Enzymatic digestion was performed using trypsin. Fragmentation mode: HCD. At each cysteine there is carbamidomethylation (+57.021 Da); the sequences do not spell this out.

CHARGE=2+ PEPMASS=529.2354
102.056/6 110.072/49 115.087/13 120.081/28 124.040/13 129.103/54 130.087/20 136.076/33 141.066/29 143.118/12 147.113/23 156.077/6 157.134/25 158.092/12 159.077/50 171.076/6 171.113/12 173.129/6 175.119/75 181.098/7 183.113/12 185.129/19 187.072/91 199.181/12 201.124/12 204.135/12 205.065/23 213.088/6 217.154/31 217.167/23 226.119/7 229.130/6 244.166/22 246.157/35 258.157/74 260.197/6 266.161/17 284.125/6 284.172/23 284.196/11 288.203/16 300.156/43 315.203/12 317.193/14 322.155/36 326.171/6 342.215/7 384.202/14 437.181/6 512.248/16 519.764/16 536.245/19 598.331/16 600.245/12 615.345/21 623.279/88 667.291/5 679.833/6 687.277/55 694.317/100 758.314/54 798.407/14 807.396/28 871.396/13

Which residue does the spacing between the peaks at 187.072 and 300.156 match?
Subtraction gives 113.084, which matches the residue mass of leucine or isoleucine (L/I) (113.084).

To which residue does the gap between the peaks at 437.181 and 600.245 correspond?
The difference is 163.064, which corresponds to tyrosine (Y), residue mass 163.063.

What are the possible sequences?
GELASYDM(+15.99)R
Certainty: 0.99

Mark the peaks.
- imm. E, 102.056
- imm. Y, 136.076
- y1-NH3, 158.092
- a2, 159.077
- y1, 175.119
- b2, 187.072
- y2-CH4SO, 258.157
- b3, 300.156
- y2, 322.155
- y3, 437.181
- y4-CH4SO, 536.245
- y4, 600.245
- y5-CH4SO, 623.279
- y5, 687.277
- y6-CH4SO, 694.317
- y6, 758.314
- y7-CH4SO, 807.396
- y7, 871.396

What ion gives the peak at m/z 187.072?
The ion observed at m/z 187.072 is b2. It represents the first 2 residues (GE), charge 1+.

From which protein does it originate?
Isocitrate dehydrogenase [NAD] subunit beta, mitochondrial (IDH3B, O43837, Homo sapiens), residues 123 to 131.

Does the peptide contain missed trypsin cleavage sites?
There are none.